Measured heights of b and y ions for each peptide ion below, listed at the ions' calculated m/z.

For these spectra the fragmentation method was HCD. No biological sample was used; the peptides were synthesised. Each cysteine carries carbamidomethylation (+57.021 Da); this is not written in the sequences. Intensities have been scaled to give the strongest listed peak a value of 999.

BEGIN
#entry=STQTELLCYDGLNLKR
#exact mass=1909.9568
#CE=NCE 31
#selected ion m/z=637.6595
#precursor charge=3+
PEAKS
626.329: 999 "y10++"
569.787: 985 "y9++"
1138.567: 951 "y9"
978.537: 805 "y8"
700.446: 741 "y6"
797.917: 673 "y13++"
682.871: 627 "y11++"
747.393: 569 "y12++"
815.473: 551 "y7"
175.119: 429 "y1"
189.087: 375 "b2"
489.772: 349 "y8++"
1251.651: 152 "y10"
861.946: 139 "y14++"
643.425: 122 "y5"
408.240: 119 "y7++"
350.727: 116 "y6++"
530.341: 108 "y4"
END

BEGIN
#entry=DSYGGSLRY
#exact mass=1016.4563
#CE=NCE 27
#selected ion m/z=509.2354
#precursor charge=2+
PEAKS
652.341: 999 "y6"
595.320: 264 "y5"
815.405: 260 "y7"
408.206: 157 "y7++"
203.066: 86 "b2"
538.298: 55 "y4"
182.081: 40 "y1"
451.266: 31 "y3"
423.151: 20 "b4"
338.182: 18 "y2"
836.390: 16 "b8"
366.130: 12 "b3"
451.722: 5 "y8++"
902.437: 4 "y8"
326.674: 4 "y6++"
END

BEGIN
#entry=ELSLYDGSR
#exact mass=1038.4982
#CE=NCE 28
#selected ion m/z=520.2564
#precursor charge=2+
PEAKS
597.263: 999 "y5"
797.379: 762 "y7"
434.199: 432 "y4"
319.172: 278 "y3"
710.347: 222 "y6"
243.134: 149 "b2"
330.166: 54 "b3"
399.193: 35 "y7++"
355.677: 35 "y6++"
175.119: 25 "y1"
299.135: 25 "y5++"
262.151: 13 "y2"
910.463: 12 "y8"
443.250: 8 "b4"
455.735: 8 "y8++"
721.340: 1 "b6"
END